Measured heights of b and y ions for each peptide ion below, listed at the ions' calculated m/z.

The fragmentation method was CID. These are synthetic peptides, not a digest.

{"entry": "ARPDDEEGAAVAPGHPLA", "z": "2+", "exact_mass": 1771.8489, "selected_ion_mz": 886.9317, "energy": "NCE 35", "ms2": {"300.192": [0.07, "y3"],"325.198": [0.01, "b3"],"437.251": [0.03, "y4"],"440.225": [0.09, "b4"],"452.256": [0.01, "y10²⁺"],"471.202": [0.01, "b9²⁺"],"480.767": [0.01, "y11²⁺"],"494.272": [0.02, "y5"],"506.720": [0.02, "b10²⁺"],"545.288": [0.01, "y12²⁺"],"555.252": [0.14, "b5"],"556.254": [0.04, "b11²⁺"],"591.325": [0.45, "y6"],"640.299": [0.01, "b13²⁺"],"662.362": [0.24, "y7"],"667.323": [0.01, "y14²⁺"],"684.295": [0.04, "b6"],"724.836": [0.01, "y15²⁺"],"737.339": [0.61, "b15²⁺"],"761.430": [0.04, "y8"],"773.363": [0.03, "y16²⁺"],"785.866": [0.11, "b16²⁺"],"813.337": [0.09, "b7"],"832.468": [0.08, "y9"],"842.408": [0.47, "b17²⁺"],"851.413": [0.04, "y17²⁺"],"870.359": [0.02, "b8"],"903.505": [0.01, "y10"],"941.396": [0.07, "b9"],"960.526": [0.05, "y11"],"1012.433": [0.09, "b10"],"1089.569": [0.03, "y12"],"1111.501": [0.42, "b11"],"1182.539": [1.00, "b12"],"1218.611": [0.10, "y13"],"1279.591": [0.01, "b13"],"1333.638": [0.08, "y14"],"1336.613": [0.09, "b14"],"1473.672": [0.27, "b15"],"1545.718": [0.05, "y16"]}}

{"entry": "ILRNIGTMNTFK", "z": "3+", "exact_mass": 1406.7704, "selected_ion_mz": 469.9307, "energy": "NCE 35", "ms2": {"147.113": [0.07, "y1"],"192.142": [0.02, "b3²⁺"],"198.118": [0.01, "y3²⁺"],"227.175": [0.29, "b2"],"249.163": [0.04, "b4²⁺"],"255.140": [0.02, "y4²⁺"],"294.181": [0.08, "y2"],"305.705": [0.34, "b5²⁺"],"320.660": [0.46, "y5²⁺"],"334.216": [0.35, "b6²⁺"],"371.184": [0.44, "y6²⁺"],"383.277": [0.06, "b3"],"384.740": [0.31, "b7²⁺"],"395.229": [0.18, "y3"],"399.694": [0.19, "y7²⁺"],"450.260": [0.15, "b8²⁺"],"456.236": [0.06, "y8²⁺"],"497.319": [0.36, "b4"],"507.282": [0.03, "b9²⁺"],"509.272": [0.73, "y4"],"513.258": [0.01, "y9²⁺"],"557.805": [0.07, "b10²⁺"],"591.308": [1.00, "y10²⁺"],"610.404": [0.38, "b5"],"631.340": [0.10, "b11²⁺"],"640.312": [0.75, "y5"],"647.850": [0.53, "y11²⁺"],"667.425": [0.18, "b6"],"741.360": [0.49, "y6"],"768.473": [0.12, "b7"],"798.381": [0.34, "y7"],"899.513": [0.01, "b8"],"911.466": [0.01, "y8"],"1013.556": [0.01, "b9"]}}

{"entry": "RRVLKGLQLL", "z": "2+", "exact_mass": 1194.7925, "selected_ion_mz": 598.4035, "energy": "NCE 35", "ms2": {"245.186": [0.03, "y2"],"313.210": [0.02, "b2"],"327.232": [0.03, "b5²⁺"],"336.226": [0.01, "y6²⁺"],"373.245": [0.01, "y3"],"412.278": [0.06, "b3"],"412.285": [0.06, "b7²⁺"],"442.302": [0.01, "y8²⁺"],"476.314": [0.29, "b8²⁺"],"486.329": [0.05, "y4"],"520.353": [0.04, "y9²⁺"],"525.362": [0.05, "b4"],"532.856": [1.00, "b9²⁺"],"543.350": [0.03, "y5"],"653.457": [0.06, "b5"],"671.445": [0.03, "y6"],"710.478": [0.01, "b6"],"784.529": [0.02, "y7"],"823.562": [0.02, "b7"],"883.598": [0.03, "y8"],"951.621": [0.05, "b8"],"1039.699": [0.01, "y9"],"1064.705": [0.11, "b9"]}}

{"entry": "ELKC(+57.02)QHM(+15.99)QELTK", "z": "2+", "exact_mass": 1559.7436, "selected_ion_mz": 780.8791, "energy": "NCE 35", "ms2": {"243.134": [0.01, "b2"],"248.160": [0.11, "y2"],"361.245": [0.18, "y3"],"371.229": [0.06, "b3"],"383.194": [0.01, "y6²⁺"],"451.724": [0.01, "y7²⁺"],"472.210": [0.07, "b7²⁺"],"490.287": [0.13, "y4"],"531.260": [0.13, "b4"],"536.239": [0.07, "b8²⁺"],"595.768": [0.23, "y9²⁺"],"600.760": [0.04, "b9²⁺"],"618.346": [0.17, "y5"],"659.816": [0.89, "y10²⁺"],"707.826": [0.34, "b11²⁺"],"716.358": [1.00, "y11²⁺"],"765.381": [0.36, "y6"],"796.377": [0.17, "b6"],"902.440": [0.35, "y7"],"943.412": [0.12, "b7"],"1030.499": [0.17, "y8"],"1071.471": [0.09, "b8"],"1190.529": [0.49, "y9"],"1200.514": [0.13, "b9"],"1313.598": [0.16, "b10"],"1318.624": [0.02, "y10"],"1414.645": [0.02, "b11"],"1431.708": [0.01, "y11"]}}

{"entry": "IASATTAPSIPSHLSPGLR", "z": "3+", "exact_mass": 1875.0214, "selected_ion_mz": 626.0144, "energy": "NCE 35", "ms2": {"175.119": [0.01, "y1"],"185.128": [0.03, "b2"],"265.158": [0.01, "y5²⁺"],"272.160": [0.04, "b3"],"288.203": [0.01, "y2"],"343.198": [0.11, "b4"],"345.224": [0.02, "y3"],"390.230": [0.04, "y7²⁺"],"442.277": [0.07, "y4"],"444.245": [0.06, "b5"],"482.272": [0.18, "y9²⁺"],"529.309": [0.13, "y5"],"545.293": [0.08, "b6"],"582.330": [0.20, "y11²⁺"],"616.330": [0.22, "b7"],"617.825": [0.33, "b13²⁺"],"630.857": [0.19, "y12²⁺"],"642.393": [0.06, "y6"],"666.375": [0.23, "y13²⁺"],"674.367": [0.01, "b14²⁺"],"713.383": [0.02, "b8"],"716.899": [0.63, "y14²⁺"],"717.883": [0.19, "b15²⁺"],"766.409": [0.03, "b16²⁺"],"767.423": [0.93, "y15²⁺"],"779.452": [0.12, "y7"],"800.415": [0.17, "b9"],"802.941": [0.28, "y16²⁺"],"846.457": [1.00, "y17²⁺"],"851.462": [0.04, "b18²⁺"],"866.484": [0.13, "y8"],"881.976": [0.13, "y18²⁺"],"913.499": [0.02, "b10"],"963.537": [0.16, "y9"],"1010.552": [0.01, "b11"],"1076.621": [0.01, "y10"],"1097.584": [0.01, "b12"],"1163.653": [0.01, "y11"],"1234.643": [0.01, "b13"],"1260.706": [0.01, "y12"],"1432.791": [0.01, "y14"],"1588.833": [0.01, "b17"]}}

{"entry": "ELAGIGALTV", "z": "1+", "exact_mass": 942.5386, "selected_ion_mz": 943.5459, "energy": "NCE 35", "ms2": {"314.171": [0.02, "b3"],"332.218": [0.01, "y3"],"371.193": [0.02, "b4"],"403.255": [0.01, "y4"],"460.277": [0.08, "y5"],"484.277": [0.17, "b5"],"541.298": [0.06, "b6"],"573.361": [0.06, "y6"],"612.335": [0.53, "b7"],"630.382": [0.24, "y7"],"701.419": [0.21, "y8"],"725.419": [1.00, "b8"],"814.503": [0.01, "y9"],"826.467": [0.84, "b9"]}}

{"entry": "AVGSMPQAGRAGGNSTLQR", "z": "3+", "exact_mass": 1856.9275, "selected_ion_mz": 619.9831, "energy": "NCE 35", "ms2": {"171.113": [0.01, "b2"],"175.119": [0.01, "y1"],"228.134": [0.01, "b3"],"259.158": [0.01, "y4²⁺"],"303.178": [0.01, "y2"],"315.166": [0.01, "b4"],"359.696": [0.01, "y6²⁺"],"388.206": [0.01, "y7²⁺"],"416.262": [0.01, "y3"],"446.207": [0.07, "b5"],"478.243": [0.01, "b10²⁺"],"513.761": [0.01, "b11²⁺"],"517.309": [0.01, "y4"],"530.286": [0.01, "y10²⁺"],"542.272": [0.01, "b12²⁺"],"543.260": [0.01, "b6"],"558.797": [0.03, "y11²⁺"],"570.783": [0.01, "b13²⁺"],"594.316": [0.03, "y12²⁺"],"604.341": [0.01, "y5"],"627.804": [0.01, "b14²⁺"],"658.345": [0.01, "y13²⁺"],"671.318": [0.01, "b7"],"671.320": [0.01, "b15²⁺"],"706.871": [0.54, "y14²⁺"],"718.384": [0.01, "y6"],"721.844": [0.01, "b16²⁺"],"742.355": [0.01, "b8"],"772.392": [0.13, "y15²⁺"],"775.406": [0.01, "y7"],"778.386": [0.01, "b17²⁺"],"799.377": [0.01, "b9"],"815.908": [0.07, "y16²⁺"],"832.427": [0.01, "y8"],"842.415": [0.01, "b18²⁺"],"844.418": [1.00, "y17²⁺"],"893.952": [0.01, "y18²⁺"],"903.464": [0.01, "y9"],"955.478": [0.01, "b10"],"1083.536": [0.01, "b12"],"1140.558": [0.01, "b13"],"1187.624": [0.01, "y12"],"1315.682": [0.01, "y13"],"1341.633": [0.01, "b15"]}}

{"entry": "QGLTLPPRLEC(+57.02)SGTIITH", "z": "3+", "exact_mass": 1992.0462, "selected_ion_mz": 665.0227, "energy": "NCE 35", "ms2": {"242.150": [0.01, "y4²⁺"],"257.124": [0.02, "y2"],"292.674": [0.01, "y5²⁺"],"299.171": [0.03, "b3"],"321.184": [0.01, "y6²⁺"],"370.208": [0.01, "y3"],"400.219": [0.01, "b4"],"432.259": [0.01, "b8²⁺"],"444.716": [0.01, "y8²⁺"],"483.293": [0.01, "y4"],"488.801": [0.01, "b9²⁺"],"509.237": [0.01, "y9²⁺"],"513.303": [0.02, "b5"],"553.322": [0.01, "b10²⁺"],"584.340": [0.01, "y5"],"610.356": [0.01, "b6"],"633.337": [0.02, "b11²⁺"],"641.362": [0.02, "y6"],"676.853": [0.01, "b12²⁺"],"692.356": [0.02, "y12²⁺"],"705.364": [0.01, "b13²⁺"],"707.409": [0.01, "b7"],"728.394": [0.01, "y7"],"740.882": [1.00, "y13²⁺"],"755.888": [0.01, "b14²⁺"],"797.424": [0.12, "y14²⁺"],"812.430": [0.01, "b15²⁺"],"847.948": [0.23, "y15²⁺"],"863.510": [0.01, "b8"],"888.424": [0.03, "y8"],"904.490": [0.06, "y16²⁺"],"919.496": [0.01, "b17²⁺"],"933.001": [0.02, "y17²⁺"],"1017.467": [0.01, "y9"],"1105.636": [0.01, "b10"],"1130.551": [0.01, "y10"],"1265.667": [0.01, "b11"]}}

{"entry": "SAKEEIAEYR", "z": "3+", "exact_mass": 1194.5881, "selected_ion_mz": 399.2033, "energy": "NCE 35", "ms2": {"144.089": [0.01, "b3²⁺"],"159.076": [0.04, "b2"],"175.119": [0.02, "y1"],"208.611": [0.01, "b4²⁺"],"234.116": [0.03, "y3²⁺"],"269.635": [0.65, "y4²⁺"],"273.132": [0.03, "b5²⁺"],"287.171": [0.02, "b3"],"326.177": [0.08, "y5²⁺"],"329.674": [0.44, "b6²⁺"],"338.182": [0.38, "y2"],"365.193": [0.49, "b7²⁺"],"390.698": [0.09, "y6²⁺"],"416.214": [0.05, "b4"],"429.714": [0.14, "b8²⁺"],"455.219": [0.01, "y7²⁺"],"467.225": [0.80, "y3"],"511.245": [0.02, "b9²⁺"],"519.267": [0.30, "y8²⁺"],"538.262": [1.00, "y4"],"545.257": [0.47, "b5"],"554.785": [0.03, "y9²⁺"],"651.346": [0.02, "y5"],"658.341": [0.44, "b6"],"729.378": [0.06, "b7"],"780.389": [0.01, "y6"],"858.420": [0.01, "b8"],"909.431": [0.01, "y7"],"1037.526": [0.01, "y8"]}}

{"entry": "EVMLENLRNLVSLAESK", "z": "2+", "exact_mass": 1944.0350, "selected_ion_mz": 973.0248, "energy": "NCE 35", "ms2": {"360.159": [0.07, "b3"],"363.187": [0.05, "y3"],"434.225": [0.28, "y4"],"473.243": [0.03, "b4"],"493.260": [0.02, "b8²⁺"],"547.309": [0.09, "y5"],"550.282": [0.09, "b9²⁺"],"558.822": [0.02, "y10²⁺"],"606.824": [0.07, "b10²⁺"],"615.364": [0.06, "y11²⁺"],"634.341": [0.60, "y6"],"656.358": [0.16, "b11²⁺"],"672.386": [0.12, "y12²⁺"],"699.874": [0.15, "b12²⁺"],"716.328": [0.04, "b6"],"733.409": [0.16, "y7"],"736.907": [0.06, "y13²⁺"],"756.416": [0.08, "b13²⁺"],"793.449": [0.09, "y14²⁺"],"829.412": [0.19, "b7"],"846.493": [0.10, "y8"],"856.456": [0.08, "b15²⁺"],"858.969": [0.31, "y15²⁺"],"899.972": [0.16, "b16²⁺"],"908.503": [0.59, "y16²⁺"],"960.536": [0.14, "y9"],"985.514": [0.06, "b8"],"1099.556": [0.22, "b9"],"1116.637": [0.24, "y10"],"1212.641": [0.19, "b10"],"1229.721": [0.05, "y11"],"1311.709": [1.00, "b11"],"1343.764": [0.11, "y12"],"1398.741": [0.23, "b12"],"1472.807": [0.07, "y13"],"1511.825": [0.38, "b13"],"1582.862": [0.29, "b14"],"1585.891": [0.07, "y14"],"1711.905": [0.44, "b15"],"1716.931": [0.01, "y15"],"1798.937": [0.08, "b16"]}}

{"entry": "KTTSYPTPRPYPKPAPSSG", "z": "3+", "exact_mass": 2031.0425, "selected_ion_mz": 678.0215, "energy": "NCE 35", "ms2": {"230.150": [0.01, "b2"],"250.103": [0.01, "y3"],"291.150": [0.01, "b5²⁺"],"322.174": [0.01, "y7²⁺"],"331.198": [0.01, "b3"],"347.156": [0.09, "y4"],"390.200": [0.01, "b7²⁺"],"418.193": [0.01, "y5"],"418.230": [0.01, "b4"],"452.232": [0.01, "y9²⁺"],"515.246": [0.07, "y6"],"516.777": [0.04, "b9²⁺"],"565.304": [0.01, "b10²⁺"],"578.809": [0.01, "y11²⁺"],"581.293": [0.05, "b5"],"627.336": [0.04, "y12²⁺"],"643.341": [0.03, "y7"],"646.835": [0.04, "b11²⁺"],"678.346": [0.01, "b6"],"695.362": [0.01, "b12²⁺"],"726.386": [0.36, "y14²⁺"],"740.394": [0.02, "y8"],"759.409": [0.07, "b13²⁺"],"779.393": [0.01, "b7"],"807.917": [0.15, "y15²⁺"],"807.936": [0.15, "b14²⁺"],"843.454": [0.18, "b15²⁺"],"851.433": [0.17, "y16²⁺"],"876.446": [0.01, "b8"],"901.957": [0.60, "y17²⁺"],"903.457": [0.22, "y9"],"935.497": [0.03, "b17²⁺"],"952.481": [1.00, "y18²⁺"],"1000.510": [0.03, "y10"],"1032.547": [0.01, "b9"],"1129.600": [0.01, "b10"],"1156.611": [0.01, "y11"],"1253.664": [0.01, "y12"],"1292.663": [0.01, "b11"],"1354.711": [0.01, "y13"],"1389.716": [0.02, "b12"],"1451.764": [0.02, "y14"],"1614.828": [0.01, "y15"],"1614.864": [0.01, "b14"],"1701.859": [0.01, "y16"]}}

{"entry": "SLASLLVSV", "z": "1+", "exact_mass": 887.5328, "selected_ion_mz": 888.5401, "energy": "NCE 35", "ms2": {"359.193": [0.03, "b4"],"472.277": [0.09, "b5"],"530.355": [0.04, "y5"],"585.361": [0.41, "b6"],"617.387": [0.05, "y6"],"684.429": [0.93, "b7"],"688.424": [0.09, "y7"],"771.461": [1.00, "b8"],"801.508": [0.05, "y8"]}}